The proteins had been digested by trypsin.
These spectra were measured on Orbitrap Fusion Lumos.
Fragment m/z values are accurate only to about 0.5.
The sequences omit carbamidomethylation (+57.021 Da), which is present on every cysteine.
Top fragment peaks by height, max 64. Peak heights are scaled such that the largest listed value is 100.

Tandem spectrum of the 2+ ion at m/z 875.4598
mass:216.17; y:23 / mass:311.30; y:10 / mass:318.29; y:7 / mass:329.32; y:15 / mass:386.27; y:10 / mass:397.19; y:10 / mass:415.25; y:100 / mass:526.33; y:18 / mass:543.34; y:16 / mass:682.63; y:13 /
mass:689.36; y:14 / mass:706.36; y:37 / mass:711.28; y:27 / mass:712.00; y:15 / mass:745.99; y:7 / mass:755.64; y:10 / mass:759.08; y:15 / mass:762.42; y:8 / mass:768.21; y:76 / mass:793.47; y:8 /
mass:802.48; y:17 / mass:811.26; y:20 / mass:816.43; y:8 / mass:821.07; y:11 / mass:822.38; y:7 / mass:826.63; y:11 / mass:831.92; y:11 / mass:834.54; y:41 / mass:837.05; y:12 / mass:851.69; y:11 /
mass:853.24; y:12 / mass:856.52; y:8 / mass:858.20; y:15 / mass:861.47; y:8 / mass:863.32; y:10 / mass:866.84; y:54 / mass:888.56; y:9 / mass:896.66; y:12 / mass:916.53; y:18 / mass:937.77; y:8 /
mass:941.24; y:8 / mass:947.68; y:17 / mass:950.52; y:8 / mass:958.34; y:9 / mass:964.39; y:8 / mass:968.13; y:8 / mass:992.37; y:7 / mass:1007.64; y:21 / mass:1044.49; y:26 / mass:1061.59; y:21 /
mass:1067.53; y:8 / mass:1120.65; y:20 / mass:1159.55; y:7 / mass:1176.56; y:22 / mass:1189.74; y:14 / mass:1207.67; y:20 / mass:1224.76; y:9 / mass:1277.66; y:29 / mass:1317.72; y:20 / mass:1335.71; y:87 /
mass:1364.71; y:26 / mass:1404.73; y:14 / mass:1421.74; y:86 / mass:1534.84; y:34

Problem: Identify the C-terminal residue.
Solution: Lysine (K)

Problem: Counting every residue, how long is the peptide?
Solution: 17 residues long.

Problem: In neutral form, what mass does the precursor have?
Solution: Neutral mass = 2 × (m/z − 1.00728) = 1748.905 Da.

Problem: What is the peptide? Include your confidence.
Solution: SKIGSTDNIKYQPGGGK
Conf.: secure, 99%
Other contenders: none found

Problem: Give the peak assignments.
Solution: 318.29 = y4, 415.25 = y5, 543.34 = y6, 706.36 = y7, 834.54 = y8, 947.68 = y9, 1061.59 = y10, 1176.56 = y11, 1277.66 = y12, 1364.71 = y13, 1421.74 = y14, 1534.84 = y15, 768.21 = y15++, 831.92 = y16++, 216.17 = b2, 329.32 = b3, 386.27 = b4, 689.36 = b7, 916.53 = b9, 1207.67 = b11, 1335.71 = b12, 802.48 = b16++, 397.19 = y5-H2O, 526.33 = y6-NH3, 816.43 = y8-H2O, 1159.55 = y11-NH3, 759.08 = y15-H2O++, 311.30 = b3-H2O, 1189.74 = b11-H2O, 1317.72 = b12-H2O, 793.47 = b16-H2O++, 1044.49 = b10 or y10-NH3, 1404.73 = y14-NH3 or a13, 866.84 = p-H2O++

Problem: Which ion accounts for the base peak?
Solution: It is y5 at m/z 415.25: the last 5 residues (PGGGK), charge 1+.